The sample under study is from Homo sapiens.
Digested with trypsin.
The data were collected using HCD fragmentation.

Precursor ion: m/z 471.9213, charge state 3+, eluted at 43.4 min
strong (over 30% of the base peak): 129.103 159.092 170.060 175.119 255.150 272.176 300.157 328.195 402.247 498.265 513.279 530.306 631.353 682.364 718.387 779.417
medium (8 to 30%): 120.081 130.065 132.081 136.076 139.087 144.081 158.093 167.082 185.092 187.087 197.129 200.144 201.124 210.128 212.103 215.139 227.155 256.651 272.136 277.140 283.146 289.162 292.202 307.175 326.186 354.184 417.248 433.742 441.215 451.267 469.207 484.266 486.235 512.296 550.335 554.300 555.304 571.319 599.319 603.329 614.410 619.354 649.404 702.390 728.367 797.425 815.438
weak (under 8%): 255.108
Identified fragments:
175.119 y1 +R
289.162 y2 +N
402.247 y3 +L
530.306 y4 +Q
631.353 y5 +T
718.387 y6 +S
815.438 y7 +P
486.235 b4
599.319 b5 +L
158.093 y1-NH3
272.136 y2-NH3
512.296 y4-H2O
513.279 y4-NH3
307.175 y5-H2O²⁺
797.425 y7-H2O
272.176 a2
300.157 internal IAD
159.092 Imm-W
Likeliest peptide: WIADLPSTQLNR
Match confidence: 99%
Mods: none | Calculated monoisotopic mass: 1412.7412 Da | Mass error: +0.6 ppm | Organism: Homo sapiens | Observed mass: 1412.742 Da